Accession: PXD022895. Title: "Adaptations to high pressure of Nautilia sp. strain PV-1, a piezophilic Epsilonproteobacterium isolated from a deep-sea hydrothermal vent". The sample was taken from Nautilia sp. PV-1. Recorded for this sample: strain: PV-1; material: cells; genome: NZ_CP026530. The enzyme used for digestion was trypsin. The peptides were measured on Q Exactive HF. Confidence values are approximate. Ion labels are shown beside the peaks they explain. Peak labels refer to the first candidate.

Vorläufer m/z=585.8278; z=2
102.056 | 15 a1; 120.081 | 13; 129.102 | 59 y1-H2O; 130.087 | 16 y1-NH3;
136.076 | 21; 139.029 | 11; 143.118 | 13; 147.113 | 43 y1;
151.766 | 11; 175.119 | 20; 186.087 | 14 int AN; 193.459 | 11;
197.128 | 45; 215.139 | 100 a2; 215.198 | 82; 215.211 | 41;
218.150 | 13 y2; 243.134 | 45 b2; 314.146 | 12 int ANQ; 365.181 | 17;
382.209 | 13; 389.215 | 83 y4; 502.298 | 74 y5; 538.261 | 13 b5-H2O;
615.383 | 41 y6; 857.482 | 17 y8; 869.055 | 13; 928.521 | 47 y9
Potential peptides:
1. EIANQIIGNAK | secure, 99%
Chemical formula: C50H87N15O17; Monoisotopic mass: 1169.6404 Da; Precursor error: +0.5 ppm; Bonds covered: 7 of 10; Residues the ladder does not order: E1-I2, N4-Q5, G8-N9